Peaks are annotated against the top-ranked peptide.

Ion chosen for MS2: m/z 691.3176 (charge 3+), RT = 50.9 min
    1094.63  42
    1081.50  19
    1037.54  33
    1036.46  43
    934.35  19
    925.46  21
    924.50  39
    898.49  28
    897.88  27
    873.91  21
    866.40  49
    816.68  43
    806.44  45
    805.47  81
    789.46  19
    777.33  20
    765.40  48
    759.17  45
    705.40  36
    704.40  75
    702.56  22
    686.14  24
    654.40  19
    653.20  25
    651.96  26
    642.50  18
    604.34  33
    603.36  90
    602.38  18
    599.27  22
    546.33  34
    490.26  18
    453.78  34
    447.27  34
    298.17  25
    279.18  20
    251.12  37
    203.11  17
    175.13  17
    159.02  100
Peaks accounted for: y1 at 175.13 | y4 at 447.27 | y5 at 546.33 | y6 at 603.36 | y7 at 704.40 | y8 at 805.47 | b2 at 203.11 | b8 at 934.35 | b9 at 1081.50 | b3-H2O at 298.17 | imm(W) at 159.02 | y6 isotope at 604.34 | y7 isotope at 705.40 | y8 isotope at 806.44
What it could be:
#1 DSIEM(ox)NLDFWTTGVNGTR [99%]
Modifications: oxidation on M5; Monoisotopic mass: 2070.9317 Da; Precursor error: -0.3 ppm; Explained intensity: 45%; Organism: Ruminiclostridium cellulolyticum; Measured neutral mass: 2070.931 Da; Order taken from the database: D1-S2, I3-D8, N15-T17

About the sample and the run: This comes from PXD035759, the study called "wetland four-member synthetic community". Sample conditions: organism: Ruminiclostridium cellulolyticum + Desulfovibrio vulgaris + Methanospirillum hungatei + Methanosaeta concilii; strain: H10 + Hildenborough + JF-1 + GP6; material: cells (quad-culture cell pellet); medium: modified VM medium with 10 g/L cellulose. The peptides result from digestion with trypsin. Tandem mass spectra were obtained on LTQ Orbitrap Elite by means of HCD fragmentation. Fragment masses are of low resolution, good to about 0.5 m/z.